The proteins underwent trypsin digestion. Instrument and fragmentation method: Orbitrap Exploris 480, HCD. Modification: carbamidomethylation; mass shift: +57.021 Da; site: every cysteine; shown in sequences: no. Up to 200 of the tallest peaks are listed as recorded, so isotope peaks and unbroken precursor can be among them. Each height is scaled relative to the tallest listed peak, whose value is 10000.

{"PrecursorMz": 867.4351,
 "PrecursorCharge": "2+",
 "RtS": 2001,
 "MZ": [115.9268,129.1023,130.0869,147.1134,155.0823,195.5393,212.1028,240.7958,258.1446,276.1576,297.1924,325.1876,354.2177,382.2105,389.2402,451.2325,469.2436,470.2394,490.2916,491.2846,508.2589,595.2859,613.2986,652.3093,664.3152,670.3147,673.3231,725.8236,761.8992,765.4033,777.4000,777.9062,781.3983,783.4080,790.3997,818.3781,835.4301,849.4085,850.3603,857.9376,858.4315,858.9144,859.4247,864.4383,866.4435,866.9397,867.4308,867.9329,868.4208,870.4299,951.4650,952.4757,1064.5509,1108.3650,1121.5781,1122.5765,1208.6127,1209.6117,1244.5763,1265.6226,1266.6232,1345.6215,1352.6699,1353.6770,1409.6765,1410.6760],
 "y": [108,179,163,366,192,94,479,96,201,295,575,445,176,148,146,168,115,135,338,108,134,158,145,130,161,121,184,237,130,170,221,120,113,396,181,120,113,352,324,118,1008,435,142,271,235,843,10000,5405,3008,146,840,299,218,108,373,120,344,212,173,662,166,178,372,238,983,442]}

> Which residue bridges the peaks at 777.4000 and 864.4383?
The gap equals 87.0383 and corresponds to serine (S), which has a residue mass of 87.0320.

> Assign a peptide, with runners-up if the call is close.
- PGGLGSGSGISSGTETLEK (99%)

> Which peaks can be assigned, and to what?
y1-H2O (129.1023), y1-NH3 (130.0869), y1 (147.1134), b2 (155.0823), b3 (212.1028), y2-H2O (258.1446), y2 (276.1576), a4 (297.1924), b4 (325.1876), a5 (354.2177), b5 (382.2105), y3 (389.2402), b6-H2O (451.2325), b6 (469.2436), y4 (490.2916), b7-H2O (508.2589), b8-H2O (595.2859), b8 (613.2986), b9-H2O (652.3093), b9 (670.3147), y16(2+) (761.8992), b10-H2O (765.4033), y7 (777.4000), y17-H2O(2+) (781.3983), b10 (783.4080), y17(2+) (790.3997), precursor-H2O(2+) (858.4315), precursor-NH3(2+) (858.9144), y8 (864.4383), precursor(2+) (867.4308), precursor(2+)+i (867.9329), b11 (870.4299), y9 (951.4650), y9+i (952.4757), y10 (1064.5509), y11 (1121.5781), y11+i (1122.5765), y12 (1208.6127), y12+i (1209.6117), b15 (1244.5763), y13 (1265.6226), y13+i (1266.6232), b16 (1345.6215), y14 (1352.6699), y14+i (1353.6770), y15 (1409.6765), y15+i (1410.6760)